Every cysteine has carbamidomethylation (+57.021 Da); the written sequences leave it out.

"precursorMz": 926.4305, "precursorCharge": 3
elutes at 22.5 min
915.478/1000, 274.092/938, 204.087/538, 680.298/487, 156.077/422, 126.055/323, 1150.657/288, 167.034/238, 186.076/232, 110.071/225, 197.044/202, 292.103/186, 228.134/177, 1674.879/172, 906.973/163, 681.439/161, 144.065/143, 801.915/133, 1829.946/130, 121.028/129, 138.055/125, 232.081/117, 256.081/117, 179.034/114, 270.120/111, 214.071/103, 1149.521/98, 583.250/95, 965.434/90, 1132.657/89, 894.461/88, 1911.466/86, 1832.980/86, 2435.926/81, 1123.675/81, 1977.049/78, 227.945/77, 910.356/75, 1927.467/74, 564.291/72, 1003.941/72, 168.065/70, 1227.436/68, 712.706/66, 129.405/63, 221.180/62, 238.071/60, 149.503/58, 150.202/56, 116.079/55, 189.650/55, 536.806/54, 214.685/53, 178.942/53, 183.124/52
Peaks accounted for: y1 at 156.077 | y2 at 270.120 | y5 at 583.250 | y6 at 680.298 | y9 at 965.434 | y11 at 1149.521 | y15++ at 801.915 | b2 at 228.134 | b6 at 681.439 | b11 at 1150.657 | b16 at 1674.879 | b11-H2O at 1132.657 | oxonium HexNAc fragment at 138.055 | oxonium HexNAc fragment at 144.065 | oxonium HexNAc-2H2O at 168.065 | oxonium HexNAc-H2O at 186.076 | oxonium HexNAc at 204.087 | oxonium NeuAc-H2O at 274.092 | oxonium NeuAc at 292.103 | Y0++ at 915.478 | Y0 at 1829.946 | H immonium at 110.071
Proposed peptide: VQLALRPSPTSPPSENH plus O-linked sugar of composition HexNAc1Hex1NeuAc2 (+947.323 Da), site not determined
Conf.: probable

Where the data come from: Digestion protease: trypsin. Instrument used: Q Exactive.